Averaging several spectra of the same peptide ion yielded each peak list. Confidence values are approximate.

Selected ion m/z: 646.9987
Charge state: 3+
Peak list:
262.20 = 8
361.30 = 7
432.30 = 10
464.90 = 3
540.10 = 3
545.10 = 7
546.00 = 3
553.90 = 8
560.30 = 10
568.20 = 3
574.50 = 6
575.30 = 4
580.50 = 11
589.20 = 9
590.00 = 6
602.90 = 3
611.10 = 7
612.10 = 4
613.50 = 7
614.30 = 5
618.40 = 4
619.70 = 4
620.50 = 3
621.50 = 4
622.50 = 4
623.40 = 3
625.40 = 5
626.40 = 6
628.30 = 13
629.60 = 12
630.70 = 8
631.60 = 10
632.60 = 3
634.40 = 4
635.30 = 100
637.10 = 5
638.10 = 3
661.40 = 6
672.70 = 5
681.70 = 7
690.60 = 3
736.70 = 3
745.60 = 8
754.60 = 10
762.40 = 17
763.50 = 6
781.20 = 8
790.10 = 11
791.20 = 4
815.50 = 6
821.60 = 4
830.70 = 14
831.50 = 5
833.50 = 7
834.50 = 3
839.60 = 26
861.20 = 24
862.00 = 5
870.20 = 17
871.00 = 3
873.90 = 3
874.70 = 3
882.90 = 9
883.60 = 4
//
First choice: SIGNGHPVAC[Carbamidomethyl]LATTQAVSR
Reliability: 0.99
Chemical formula: C80H135N27O27S
Theoretical neutral mass: 1937.9741 Da
Share of listed intensity explained: 53%
Bond coverage: 7 of 18
Residues the ladder does not order: S1-I2, G3-T13
Assignments: y2 (262.20) | y3 (361.30) | y4 (432.30) | y10++ or b11++ (553.90) | y5 (560.30) | y11++ or b12++ (589.20) | a7 (635.30) | y6 (661.40) | b15++ (754.60) | y7 or b8 (762.40) | b16++ (790.10) | b17-H2O++ (830.70) | b17++ (839.60) | y17-H2O++ (861.20) | y17++ (870.20) | b18++ (882.90)

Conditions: organism=Rattus norvegicus. Dissociation method: CID. Fragment masses are of low resolution, good to about 0.5 m/z.